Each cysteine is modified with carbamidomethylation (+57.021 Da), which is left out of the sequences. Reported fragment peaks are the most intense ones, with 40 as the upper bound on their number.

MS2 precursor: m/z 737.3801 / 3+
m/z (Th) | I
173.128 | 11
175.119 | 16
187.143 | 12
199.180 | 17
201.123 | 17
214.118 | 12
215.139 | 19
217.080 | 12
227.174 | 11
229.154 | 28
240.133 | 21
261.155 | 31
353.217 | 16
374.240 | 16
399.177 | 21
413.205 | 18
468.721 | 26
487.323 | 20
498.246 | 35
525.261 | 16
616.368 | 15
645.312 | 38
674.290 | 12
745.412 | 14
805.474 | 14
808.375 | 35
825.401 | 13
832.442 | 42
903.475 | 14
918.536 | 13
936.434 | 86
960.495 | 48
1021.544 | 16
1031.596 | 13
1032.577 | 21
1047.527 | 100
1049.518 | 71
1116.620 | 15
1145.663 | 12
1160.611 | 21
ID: NFHVFYQLLSGASEELLNK via the M+1 peak
Probability: 90%
Monoisotopic mass: 2208.1215 Da; Source protein: Unconventional myosin-Ib (MYO1B, O43795); Measured neutral mass: 2209.118 Da (M+1 peak)
Fragment annotation:
| m/z | ion |
|---|---|
| 173.128 | int(LS-CO) |
| 199.180 | int(LL-CO) |
| 201.123 | int(LS) |
| 217.080 | int(SE) |
| 227.174 | int(LL) |
| 261.155 | y2+ |
| 374.240 | y3+ |
| 399.177 | b3+ |
| 468.721 | b7++ |
| 487.323 | y4+ |
| 498.246 | b4+ |
| 525.261 | b8++ |
| 616.368 | y5+ |
| 645.312 | b5+ |
| 745.412 | y6+ |
| 808.375 | b6+ |
| 832.442 | y7+ |
| 903.475 | y8+ |
| 936.434 | b7+ |
| 960.495 | y9+ |
| 1047.527 | y10+ |
| 1049.518 | b8+ |
| 1160.611 | y11+ |

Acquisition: Species: Homo sapiens. Recorded for this sample: material: lung tissue; clinical group: lung adenocarcinoma tumor; method: nanoLC-MS/MS, Q Exactive Plus, data-dependent, label-free. Proteolysis: trypsin. Fragmentation type: HCD.